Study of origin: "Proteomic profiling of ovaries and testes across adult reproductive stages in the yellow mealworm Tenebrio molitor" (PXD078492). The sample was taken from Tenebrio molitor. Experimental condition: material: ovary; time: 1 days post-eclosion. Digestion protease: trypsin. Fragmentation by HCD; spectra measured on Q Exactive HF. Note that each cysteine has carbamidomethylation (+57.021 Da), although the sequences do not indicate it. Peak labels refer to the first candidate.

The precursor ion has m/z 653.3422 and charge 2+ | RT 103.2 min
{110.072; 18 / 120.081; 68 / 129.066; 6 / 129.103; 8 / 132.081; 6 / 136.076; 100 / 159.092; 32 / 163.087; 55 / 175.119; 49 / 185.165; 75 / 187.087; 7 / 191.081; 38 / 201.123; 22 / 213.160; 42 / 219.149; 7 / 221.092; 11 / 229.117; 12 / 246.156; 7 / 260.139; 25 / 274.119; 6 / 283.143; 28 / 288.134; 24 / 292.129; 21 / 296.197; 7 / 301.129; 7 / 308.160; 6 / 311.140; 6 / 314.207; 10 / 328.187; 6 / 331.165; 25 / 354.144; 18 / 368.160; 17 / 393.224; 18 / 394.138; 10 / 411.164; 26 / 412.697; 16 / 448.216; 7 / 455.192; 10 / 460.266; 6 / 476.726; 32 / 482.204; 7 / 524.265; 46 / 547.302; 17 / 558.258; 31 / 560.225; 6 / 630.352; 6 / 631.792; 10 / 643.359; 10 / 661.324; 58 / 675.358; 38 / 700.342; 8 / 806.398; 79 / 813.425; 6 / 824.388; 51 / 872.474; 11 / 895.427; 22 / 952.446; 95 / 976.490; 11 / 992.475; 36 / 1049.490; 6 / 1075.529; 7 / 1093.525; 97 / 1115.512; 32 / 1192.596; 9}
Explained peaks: imm W at 159.092 | y1 at 175.119 | a2 at 185.165 | b2 at 213.160 | b3-H2O at 296.197 | b3 at 314.207 | y3 at 460.266 | y4 at 547.302 | y5 at 675.358 | y6 at 806.398 | y7 at 992.475 | y8 at 1093.525 | y9 at 1192.596
First choice: IVTWMQSWVR
Estimated probability: 99%
Formula: C61H92N16O14S; Mass error: -0.1 ppm; Explained intensity: 31%; Cleavages seen: 8 of 9; Protein: Myosin heavy chain, muscle (GEV33_005107, A0A8J6HQ90); Protein positions: 1186-1195; Protein's organism: Tenebrio molitor; Observed mass: 1304.670 Da; Residues whose order the peaks leave open: W8-V9